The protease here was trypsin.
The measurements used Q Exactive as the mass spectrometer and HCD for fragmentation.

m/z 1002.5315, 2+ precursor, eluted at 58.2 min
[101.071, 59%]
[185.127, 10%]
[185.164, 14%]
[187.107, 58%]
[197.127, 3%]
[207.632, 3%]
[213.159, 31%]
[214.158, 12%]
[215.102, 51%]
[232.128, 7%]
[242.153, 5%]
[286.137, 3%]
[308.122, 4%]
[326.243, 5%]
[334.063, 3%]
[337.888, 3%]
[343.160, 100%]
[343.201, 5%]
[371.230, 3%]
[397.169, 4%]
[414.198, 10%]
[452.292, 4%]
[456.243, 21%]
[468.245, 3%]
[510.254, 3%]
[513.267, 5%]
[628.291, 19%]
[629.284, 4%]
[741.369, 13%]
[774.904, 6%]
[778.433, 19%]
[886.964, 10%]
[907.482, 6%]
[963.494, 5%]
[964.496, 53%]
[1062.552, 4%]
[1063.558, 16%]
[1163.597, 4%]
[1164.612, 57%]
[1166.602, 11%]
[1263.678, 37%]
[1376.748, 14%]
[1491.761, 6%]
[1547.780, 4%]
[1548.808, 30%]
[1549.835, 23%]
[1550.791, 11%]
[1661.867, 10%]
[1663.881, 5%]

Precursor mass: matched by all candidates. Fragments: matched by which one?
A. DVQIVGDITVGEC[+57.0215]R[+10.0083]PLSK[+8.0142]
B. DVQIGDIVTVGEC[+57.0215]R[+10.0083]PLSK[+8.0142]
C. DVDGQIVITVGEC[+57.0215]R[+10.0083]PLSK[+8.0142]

B, sequence DVQIGDIVTVGEC[+57.0215]R[+10.0083]PLSK[+8.0142]. b and y ions with a match: 11 for A, 15 for B and 9 for C.

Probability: 99%
Peaks accounted for: y4+ at 452.292, y6+ +C[+57.0215]R[+10.0083] at 778.433, y7+ +E at 907.482, y8+ +G at 964.496, y9+ +V at 1063.558, y10+ +T at 1164.612, y11+ +V at 1263.678, y14+ +GDI at 1548.808, y14++ at 774.904, b2+ +DV at 215.102, b3+ +Q at 343.160, b4+ +I at 456.243, b5+ +G at 513.267, b6+ +D at 628.291, b7+ +I at 741.369, y16-NH3++ at 886.964, a2+ at 187.107, int. IV-CO at 185.164, int. IV at 213.159, int. IGD at 286.137, int. QIGD at 414.198, imm(Q) at 101.071